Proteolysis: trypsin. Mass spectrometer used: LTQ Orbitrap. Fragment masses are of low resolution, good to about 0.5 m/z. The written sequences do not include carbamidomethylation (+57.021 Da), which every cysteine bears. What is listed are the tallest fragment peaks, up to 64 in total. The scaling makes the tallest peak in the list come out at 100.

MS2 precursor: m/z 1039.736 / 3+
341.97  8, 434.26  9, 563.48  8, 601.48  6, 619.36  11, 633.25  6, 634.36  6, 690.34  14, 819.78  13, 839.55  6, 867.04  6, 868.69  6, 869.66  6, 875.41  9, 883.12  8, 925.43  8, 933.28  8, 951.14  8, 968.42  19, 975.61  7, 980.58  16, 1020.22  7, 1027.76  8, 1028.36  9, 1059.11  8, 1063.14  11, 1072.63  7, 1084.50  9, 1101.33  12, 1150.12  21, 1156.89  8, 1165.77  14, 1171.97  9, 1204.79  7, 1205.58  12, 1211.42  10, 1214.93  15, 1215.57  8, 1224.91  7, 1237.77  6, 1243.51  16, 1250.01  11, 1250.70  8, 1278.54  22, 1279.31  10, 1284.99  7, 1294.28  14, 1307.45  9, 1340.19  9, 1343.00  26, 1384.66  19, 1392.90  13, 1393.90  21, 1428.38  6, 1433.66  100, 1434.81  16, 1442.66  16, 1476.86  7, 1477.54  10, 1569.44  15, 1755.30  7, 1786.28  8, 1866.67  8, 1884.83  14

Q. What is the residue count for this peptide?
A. Peptide length = 29 residues.

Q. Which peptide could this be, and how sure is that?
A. VADFTVS[Phospho]S[Phospho]DEEDNDAEEEGVEAGGATVSK
Confidence in the match: strong, 85%
Alternative assignments: VADFT[Phospho]VSS[Phospho]DEEDNDAEEEGVEAGGATVSK - very weak, 5%; VADFT[Phospho]VS[Phospho]SDEEDNDAEEEGVEAGGATVSK - very weak, 5%
The doubt is over which residue is modified.

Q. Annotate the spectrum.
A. 434.26 y(4); 619.36 y(7) +GGA; 690.34 y(8) +A; 975.61 y(11) +GVE; 1433.66 y(15); 633.25 b(6); 1211.42 b(10); 1340.19 b(11) +E; 1569.44 b(13) +DN; 1884.83 b(16) +DAE; 1150.12 b(20)^2+; 1250.01 b(22)^2+ +EA; 1278.54 b(23)^2+ +G; 1307.45 b(24)^2+ +G; 1392.90 b(26)^2+ +AT; 1442.66 b(27)^2+ +V; 601.48 y(7)-H2O; 1215.57 y(13)-H2O; 1866.67 b(16)-H2O; 1063.14 b(18)-H2O^2+; 1101.33 b(20)-H3PO4^2+; 1165.77 b(21)-H3PO4^2+; 1205.58 b(21)-H2O^2+; 1393.90 b(27)-H3PO4^2+; 1434.81 y(15) isotope

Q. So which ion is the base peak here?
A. m/z 1433.66 = y(15); the last 15 residues (AEEEGVEAGGATVSK), charge 1+.

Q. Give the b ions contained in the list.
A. b6, b10, b11, b13, b16, b20, b22, b23, b24, b26 and b27.

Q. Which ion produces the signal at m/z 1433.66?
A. The peak at m/z 1433.66 is y(15): the last 15 residues (AEEEGVEAGGATVSK), charge 1+.